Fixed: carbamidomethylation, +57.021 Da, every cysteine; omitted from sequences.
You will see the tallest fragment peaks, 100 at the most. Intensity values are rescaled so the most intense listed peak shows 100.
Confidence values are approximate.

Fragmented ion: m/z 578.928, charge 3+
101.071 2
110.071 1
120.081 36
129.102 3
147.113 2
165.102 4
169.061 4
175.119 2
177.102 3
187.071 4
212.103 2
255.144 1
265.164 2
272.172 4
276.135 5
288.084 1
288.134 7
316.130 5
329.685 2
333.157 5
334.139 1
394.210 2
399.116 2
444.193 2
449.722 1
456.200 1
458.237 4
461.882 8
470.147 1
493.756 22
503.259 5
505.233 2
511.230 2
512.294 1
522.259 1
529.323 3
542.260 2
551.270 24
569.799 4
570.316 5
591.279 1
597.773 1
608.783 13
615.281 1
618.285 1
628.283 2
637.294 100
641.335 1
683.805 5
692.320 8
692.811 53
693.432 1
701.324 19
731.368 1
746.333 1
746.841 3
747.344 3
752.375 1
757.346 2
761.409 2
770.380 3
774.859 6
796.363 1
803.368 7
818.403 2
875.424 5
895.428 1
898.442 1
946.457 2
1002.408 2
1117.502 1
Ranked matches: {"EGFQGDDAQEETRPR": 0.99}
Elemental formula: C70H107N23O29; Monoisotopic mass: 1733.7605 Da; Intensity explained: 79%; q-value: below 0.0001; Protein: Nop14-like family protein (TGME49_313130, A0A125YJC1); Position in protein: 165-179; Measured neutral mass: 1733.762 Da; Stretches of unproven order: T12-R13
Peak labels:
- 175.119: y1+
- 272.172: y2+
- 529.323: y4+
- 265.164: y4++
- 329.685: y5++
- 394.210: y6++
- 458.237: y7++
- 493.756: y8++
- 551.270: y9++
- 608.783: y10++
- 637.294: y11++
- 701.324: y12++
- 774.859: y13++
- 803.368: y14++
- 187.071: b2+
- 334.139: b3+
- 255.144: y2-NH3+
- 512.294: y4-NH3+
- 641.335: y5-NH3+
- 770.380: y6-NH3+
- 898.442: y7-NH3+
- 449.722: y7-NH3++
- 542.260: y9-H2O++
- 628.283: y11-H2O++
- 692.320: y12-H2O++
- 692.811: y12-NH3++
- 169.061: b2-H2O+
- 316.130: b3-H2O+
- 444.193: b4-H2O+
- 276.135: int. FQ
- 288.084: int. GDD
- 333.157: int. GFQ
- 101.071: Imm-Q
- 120.081: Imm-F

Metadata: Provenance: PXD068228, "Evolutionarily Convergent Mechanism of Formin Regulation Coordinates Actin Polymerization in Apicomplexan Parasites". Species sampled: Toxoplasma gondii ME49. Experimental condition: strain: ME49; extract: in-gel tryptic digest. For digestion, trypsin was used. Source instrument: Orbitrap Eclipse.